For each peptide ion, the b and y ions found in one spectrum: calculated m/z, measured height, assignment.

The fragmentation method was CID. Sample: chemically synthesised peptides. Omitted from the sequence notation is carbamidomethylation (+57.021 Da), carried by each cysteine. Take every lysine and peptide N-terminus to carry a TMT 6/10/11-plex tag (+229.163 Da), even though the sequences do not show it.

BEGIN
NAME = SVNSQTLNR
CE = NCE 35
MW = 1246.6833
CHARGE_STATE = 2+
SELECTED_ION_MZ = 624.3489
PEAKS
175.119: 6 "y1";
252.150: 1 "y4^2";
289.162: 25 "y2";
316.180: 1 "y5^2";
317.202: 56 "b1";
359.696: 3 "y6^2";
402.246: 22 "y3";
416.271: 46 "b2";
503.294: 31 "y4";
530.314: 60 "b3";
617.346: 40 "b4";
631.352: 10 "y5";
718.384: 41 "y6";
745.404: 71 "b5";
832.427: 78 "y7";
846.452: 85 "b6";
931.496: 68 "y8";
959.536: 66 "b7";
1073.579: 100 "b8"
END

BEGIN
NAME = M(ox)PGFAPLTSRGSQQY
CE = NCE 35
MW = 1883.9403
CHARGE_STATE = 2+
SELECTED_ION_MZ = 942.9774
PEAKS
377.206: 24 "b1";
531.280: 2 "b3";
652.355: 4 "b10^2";
678.348: 10 "b4";
680.866: 1 "b11^2";
724.382: 1 "b12^2";
738.353: 3 "y6";
749.385: 20 "b5";
754.878: 24 "y14^2";
788.411: 5 "b13^2";
825.385: 7 "y7";
846.438: 1 "b6";
852.440: 17 "b14^2";
926.433: 6 "y8";
959.522: 3 "b7";
1039.517: 2 "y9";
1060.570: 3 "b8";
1136.569: 50 "y10";
1147.602: 1 "b9";
1207.607: 23 "y11";
1354.675: 4 "y12";
1411.696: 4 "y13";
1508.749: 100 "y14"
END

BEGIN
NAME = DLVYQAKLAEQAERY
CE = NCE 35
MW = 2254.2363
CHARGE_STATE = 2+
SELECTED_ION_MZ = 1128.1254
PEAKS
338.182: 3 "y2";
345.197: 10 "b1";
458.281: 13 "b2";
467.225: 1 "y3";
538.262: 3 "y4";
557.350: 19 "b3";
638.887: 4 "b7^2";
666.321: 13 "y5";
668.875: 2 "y9^2";
695.429: 3 "b8^2";
704.393: 2 "y10^2";
720.413: 11 "b4";
730.948: 4 "b9^2";
768.423: 5 "y11^2";
795.363: 11 "y6";
848.472: 13 "b5";
849.954: 13 "y12^2";
859.498: 8 "b11^2";
866.400: 16 "y7";
895.017: 6 "b12^2";
899.488: 2 "y13^2";
919.509: 8 "b6";
956.031: 100 "y14^2";
959.538: 5 "b13^2";
979.484: 13 "y8";
1037.589: 28 "b14^2";
1276.767: 12 "b7";
1336.742: 10 "y9";
1389.851: 10 "b8";
1407.779: 13 "y10";
1460.888: 7 "b9";
1535.838: 10 "y11";
1589.930: 11 "b10";
1698.901: 15 "y12";
1717.989: 3 "b11";
1789.026: 1 "b12";
1797.970: 3 "y13";
1911.054: 4 "y14";
1918.069: 4 "b13"
END

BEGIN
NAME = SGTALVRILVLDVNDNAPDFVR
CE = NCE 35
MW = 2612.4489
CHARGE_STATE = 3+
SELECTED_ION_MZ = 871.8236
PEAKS
317.202: 2 "b1";
374.224: 2 "b2";
421.256: 29 "y3";
457.785: 10 "b7^2";
475.271: 3 "b3";
514.327: 3 "b8^2";
546.308: 5 "b4";
570.869: 10 "b9^2";
573.781: 1 "y10^2";
620.403: 18 "b10^2";
631.294: 1 "y11^2";
633.336: 10 "y5";
659.393: 11 "b5";
676.945: 17 "b11^2";
704.373: 7 "y6";
734.458: 100 "b12^2";
737.370: 2 "y13^2";
758.461: 8 "b6";
783.993: 12 "b13^2";
793.912: 3 "y14^2";
818.416: 64 "y7";
841.014: 19 "b14^2";
850.454: 20 "y15^2";
898.528: 57 "b15^2";
914.562: 4 "b7";
928.505: 2 "y16^2";
933.442: 6 "y8";
955.549: 18 "b16^2";
978.039: 6 "y17^2";
991.068: 28 "b17^2";
1027.646: 2 "b8";
1034.581: 4 "y18^2";
1039.594: 3 "b18^2";
1047.485: 10 "y9";
1070.100: 2 "y19^2";
1097.107: 63 "b19^2";
1120.624: 4 "y20^2";
1140.730: 4 "b9";
1146.554: 51 "y10";
1149.134: 14 "y21^2";
1170.642: 7 "b20^2";
1220.176: 14 "b21^2";
1239.799: 4 "b10";
1261.581: 11 "y11";
1352.883: 3 "b11";
1374.665: 5 "y12";
1467.910: 3 "b12";
1473.733: 4 "y13";
1566.978: 2 "b13";
1586.817: 3 "y14";
1699.901: 2 "y15"
END

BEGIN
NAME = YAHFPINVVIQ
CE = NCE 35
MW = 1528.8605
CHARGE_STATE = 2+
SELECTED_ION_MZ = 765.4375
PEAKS
260.160: 2 "y2";
479.771: 2 "b6^2";
536.792: 7 "b7^2";
569.324: 1 "y10^2";
572.340: 8 "y5";
586.327: 50 "b8^2";
601.330: 4 "b3";
635.861: 100 "b9^2";
685.424: 2 "y6";
692.403: 74 "b10^2";
748.398: 16 "b4";
782.477: 2 "y7";
929.545: 2 "y8";
958.535: 3 "b6";
1072.578: 2 "b7";
1171.646: 3 "b8";
1270.715: 6 "b9";
1383.799: 2 "b10"
END

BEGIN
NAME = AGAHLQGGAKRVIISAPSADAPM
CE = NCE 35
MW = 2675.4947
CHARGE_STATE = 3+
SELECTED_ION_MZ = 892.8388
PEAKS
664.356: 10 "y13^2";
688.297: 5 "y7";
753.457: 5 "b11^2";
759.334: 3 "y8";
802.991: 3 "b12^2";
842.984: 23 "y14^2";
859.533: 10 "b13^2";
864.489: 3 "b7";
916.075: 10 "b14^2";
959.450: 8 "y10";
995.110: 28 "b16^2";
1043.636: 5 "b17^2";
1087.152: 3 "b18^2";
1122.671: 8 "b19^2";
1171.603: 5 "y12";
1180.184: 64 "b20^2";
1215.703: 100 "b21^2"
END

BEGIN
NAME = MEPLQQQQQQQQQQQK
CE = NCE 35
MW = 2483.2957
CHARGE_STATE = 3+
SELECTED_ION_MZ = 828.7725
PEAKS
316.700: 3 "y3^2";
361.211: 11 "b1";
376.276: 100 "y1";
380.729: 8 "y4^2";
444.759: 22 "y5^2";
490.253: 92 "b2";
504.334: 93 "y2";
508.788: 22 "y6^2";
572.817: 27 "y7^2";
587.306: 5 "b3";
632.393: 89 "y3";
636.847: 16 "y8^2";
700.390: 82 "b4";
700.876: 36 "y9^2";
760.451: 80 "y4";
764.905: 24 "y10^2";
828.449: 1 "b5";
888.510: 62 "y5";
892.964: 15 "y12^2";
956.507: 49 "b6";
998.032: 39 "y14^2";
1016.569: 53 "y6";
1062.553: 9 "y15^2";
1084.566: 63 "b7";
1144.627: 32 "y7";
1212.624: 49 "b8";
1272.686: 15 "y8";
1340.683: 50 "b9";
1400.744: 4 "y9";
1468.742: 27 "b10";
1596.800: 16 "b11";
1724.859: 8 "b12"
END

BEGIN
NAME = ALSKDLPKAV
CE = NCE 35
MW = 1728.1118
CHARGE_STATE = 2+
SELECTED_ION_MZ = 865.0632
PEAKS
301.207: 4 "b1";
414.291: 5 "b2";
487.308: 6 "b5^2";
501.323: 3 "b3";
543.850: 4 "b6^2";
546.381: 3 "y3";
592.376: 1 "b7^2";
614.905: 3 "y7^2";
643.434: 34 "y4";
658.421: 3 "y8^2";
714.963: 10 "y9^2";
756.518: 86 "y5";
771.005: 33 "b8^2";
806.524: 44 "b9^2";
858.581: 3 "b4";
871.545: 3 "y6";
973.608: 100 "b5";
1086.692: 27 "b6";
1183.745: 2 "b7";
1228.803: 4 "y7";
1315.835: 7 "y8";
1428.919: 5 "y9"
END

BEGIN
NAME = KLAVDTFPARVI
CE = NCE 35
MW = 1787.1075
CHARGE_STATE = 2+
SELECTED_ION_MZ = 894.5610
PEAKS
387.271: 1 "y3";
458.309: 1 "y4";
543.850: 4 "b6^2";
544.809: 1 "y10^2";
555.361: 8 "y5";
587.428: 15 "b1";
617.384: 5 "b7^2";
665.910: 2 "b8^2";
700.512: 8 "b2";
701.429: 4 "b9^2";
702.430: 6 "y6";
771.549: 15 "b3";
779.479: 29 "b10^2";
803.477: 100 "y7";
829.014: 16 "b11^2";
870.618: 8 "b4";
918.504: 4 "y8";
985.645: 99 "b5";
1017.573: 3 "y9";
1086.692: 4 "b6";
1088.610: 7 "y10";
1201.694: 10 "y11";
1233.761: 10 "b7";
1401.851: 1 "b9"
END

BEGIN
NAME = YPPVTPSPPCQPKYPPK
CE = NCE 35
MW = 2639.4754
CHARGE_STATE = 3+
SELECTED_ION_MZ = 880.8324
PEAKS
376.276: 9 "y1";
393.234: 21 "b1";
473.328: 4 "y2";
490.286: 3 "b2";
545.855: 1 "y5^2";
570.381: 17 "y3";
587.339: 3 "b3";
594.381: 17 "y6^2";
658.411: 4 "y7^2";
686.407: 8 "b4";
733.445: 5 "y4";
787.455: 12 "b5";
835.479: 21 "y10^2";
927.521: 23 "y12^2";
954.526: 9 "b13^2";
971.540: 8 "b7";
978.045: 10 "y13^2";
1027.579: 3 "y14^2";
1036.058: 21 "b14^2";
1076.105: 8 "y15^2";
1084.584: 1 "b15^2";
1090.703: 1 "y5";
1124.632: 100 "y16^2";
1133.111: 3 "b16^2";
1187.755: 8 "y6";
1453.735: 5 "b11";
1669.950: 1 "y10"
END

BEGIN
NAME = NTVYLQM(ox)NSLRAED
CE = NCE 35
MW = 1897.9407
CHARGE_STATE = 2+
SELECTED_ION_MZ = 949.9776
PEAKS
445.261: 25 "b2";
544.329: 50 "b3";
707.393: 50 "b4";
783.419: 25 "b11^2";
820.477: 50 "b5";
883.459: 100 "b13^2";
1355.626: 25 "y11"
END

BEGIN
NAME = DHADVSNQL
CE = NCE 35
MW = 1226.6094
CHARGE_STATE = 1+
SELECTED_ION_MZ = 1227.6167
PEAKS
345.197: 3 "b1";
482.256: 12 "b2";
553.293: 20 "b3";
560.304: 1 "y5";
668.320: 100 "b4";
746.368: 4 "y7";
767.389: 38 "b5";
854.421: 12 "b6";
883.427: 16 "y8";
968.464: 19 "b7";
1096.522: 17 "b8"
END